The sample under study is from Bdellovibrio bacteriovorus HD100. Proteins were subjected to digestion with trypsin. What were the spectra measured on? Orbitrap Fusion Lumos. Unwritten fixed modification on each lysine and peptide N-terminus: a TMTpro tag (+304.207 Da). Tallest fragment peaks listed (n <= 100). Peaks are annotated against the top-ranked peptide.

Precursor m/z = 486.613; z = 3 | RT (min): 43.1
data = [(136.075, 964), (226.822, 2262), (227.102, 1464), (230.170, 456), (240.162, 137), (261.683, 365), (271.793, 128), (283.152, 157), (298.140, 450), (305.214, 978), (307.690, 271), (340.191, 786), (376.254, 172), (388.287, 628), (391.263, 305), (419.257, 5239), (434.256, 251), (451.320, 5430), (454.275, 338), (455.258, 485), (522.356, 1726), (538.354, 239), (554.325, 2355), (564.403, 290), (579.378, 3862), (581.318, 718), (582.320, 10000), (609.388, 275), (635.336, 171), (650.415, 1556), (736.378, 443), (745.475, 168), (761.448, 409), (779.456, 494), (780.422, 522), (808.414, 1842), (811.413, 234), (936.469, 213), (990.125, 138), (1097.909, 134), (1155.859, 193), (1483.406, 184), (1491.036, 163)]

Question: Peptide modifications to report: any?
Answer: Nope.

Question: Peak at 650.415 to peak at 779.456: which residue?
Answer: The residue matching the gap of 129.041 is glutamate (E), residue mass 129.043.

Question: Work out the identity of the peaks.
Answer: {"451.320": "y1 +K", "522.356": "y2 +A", "261.683": "y2^2+", "579.378": "y3 +G", "650.415": "y4 +A", "779.456": "y5 +E", "419.257": "b1 +N", "582.320": "b2 +Y", "808.414": "b4 +PE", "936.469": "b6 +AG", "761.448": "y5-18", "391.263": "a1", "554.325": "a2", "780.422": "a4", "227.102": "int(PE)", "298.140": "int(PEA)", "136.075": "imm. Y", "305.214": "tag ion"}

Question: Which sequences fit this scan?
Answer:
1) NYPEAGAK (prob. 0.99)